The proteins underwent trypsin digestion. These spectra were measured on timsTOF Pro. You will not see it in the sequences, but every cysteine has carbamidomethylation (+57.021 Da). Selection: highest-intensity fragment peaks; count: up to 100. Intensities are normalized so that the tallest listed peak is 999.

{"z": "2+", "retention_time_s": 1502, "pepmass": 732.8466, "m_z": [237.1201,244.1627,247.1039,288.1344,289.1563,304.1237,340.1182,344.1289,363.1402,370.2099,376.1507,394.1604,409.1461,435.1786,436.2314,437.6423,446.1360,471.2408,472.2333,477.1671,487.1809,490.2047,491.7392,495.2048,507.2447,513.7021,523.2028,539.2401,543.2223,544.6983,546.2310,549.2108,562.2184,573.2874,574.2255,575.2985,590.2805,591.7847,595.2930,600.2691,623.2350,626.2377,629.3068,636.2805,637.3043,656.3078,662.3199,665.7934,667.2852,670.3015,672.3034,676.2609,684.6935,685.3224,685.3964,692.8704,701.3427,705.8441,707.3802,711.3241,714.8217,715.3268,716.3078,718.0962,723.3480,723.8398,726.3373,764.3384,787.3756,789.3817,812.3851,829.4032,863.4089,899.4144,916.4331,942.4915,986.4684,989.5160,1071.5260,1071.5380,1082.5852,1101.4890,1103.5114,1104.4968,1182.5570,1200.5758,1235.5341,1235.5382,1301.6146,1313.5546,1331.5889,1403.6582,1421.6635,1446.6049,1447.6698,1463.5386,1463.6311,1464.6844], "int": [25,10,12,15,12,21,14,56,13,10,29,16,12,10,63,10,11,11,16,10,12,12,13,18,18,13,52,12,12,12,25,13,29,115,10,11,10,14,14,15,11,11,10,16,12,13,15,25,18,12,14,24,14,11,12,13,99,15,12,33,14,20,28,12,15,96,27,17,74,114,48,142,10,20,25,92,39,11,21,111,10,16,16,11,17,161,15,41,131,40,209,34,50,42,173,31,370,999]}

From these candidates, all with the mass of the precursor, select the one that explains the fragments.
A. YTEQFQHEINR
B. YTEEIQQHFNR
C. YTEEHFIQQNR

B; YTEEIQQHFNR. Count the b and y ions that match: 6 for A, 13 for B and 7 for C.

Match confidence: 99%
Identified fragments: 237.1201 a2, 247.1039 b2-18, 289.1563 y2, 370.2099 int. IQQ, 376.1507 b3-18, 394.1604 b3, 436.2314 y3, 495.2048 a4, 523.2028 b4, 573.2874 y4, 591.7847 y9-18^2, 636.2805 b5, 701.3427 y5, 723.8398 precursor-18^2, 764.3384 b6, 812.3851 y6-17, 829.4032 y6, 942.4915 y7, 1071.5380 y8, 1182.5570 y9-18, 1200.5758 y9, 1301.6146 y10, 1464.6844 precursor